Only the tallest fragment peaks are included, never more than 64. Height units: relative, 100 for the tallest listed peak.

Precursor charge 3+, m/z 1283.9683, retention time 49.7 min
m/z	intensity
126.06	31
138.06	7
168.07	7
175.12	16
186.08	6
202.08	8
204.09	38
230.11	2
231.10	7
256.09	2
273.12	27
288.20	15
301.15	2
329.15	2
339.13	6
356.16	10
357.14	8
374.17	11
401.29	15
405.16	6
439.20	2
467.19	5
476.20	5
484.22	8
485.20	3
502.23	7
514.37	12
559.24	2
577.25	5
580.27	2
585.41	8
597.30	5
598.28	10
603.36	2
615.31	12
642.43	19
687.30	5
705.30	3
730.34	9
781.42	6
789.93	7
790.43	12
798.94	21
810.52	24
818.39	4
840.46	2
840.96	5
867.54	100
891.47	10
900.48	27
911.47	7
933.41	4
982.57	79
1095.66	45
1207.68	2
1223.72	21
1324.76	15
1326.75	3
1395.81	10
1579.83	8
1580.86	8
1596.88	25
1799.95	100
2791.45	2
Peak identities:
mz,ion
175.12,y(1) +R
288.20,y(2) +L
401.29,y(3) +L
514.37,y(4) +L
585.41,y(5) +A
642.43,y(6) +G
810.52,y(8) +PA
867.54,y(9) +G
982.57,y(10) +D
1095.66,y(11) +L
1223.72,y(12) +Q
1324.76,y(13) +T
1395.81,y(14) +A
1596.88,y(16) +SN
798.94,y(16)^2
603.36,y(12)-18^2
1579.83,y(16)-17
789.93,y(16)-18^2
790.43,y(16)-17^2
202.08,int. SN
230.11,int. TQ
273.12,int. SNA
301.15,int. ATQ
374.17,int. SNAT
Leading candidate: (ac)-TEPEC(cam)REGFHRRARASDRSNATQLDGPAGALLLR, 90%
PTMs: acetylation on the N-terminus and carbamidomethylation on C5
Elemental formula: C159H261N57O53S
Mass error: -9.6 ppm
Intensity explained: 56%
Bonds covered: 14 of 33
Species: Homo sapiens
Precursor neutral mass: 3848.883 Da
Residues whose order the peaks leave open: T1-R18, S19-N20, P27-A28

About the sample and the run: The origin of the sample is Homo sapiens. Fragmentation = HCD.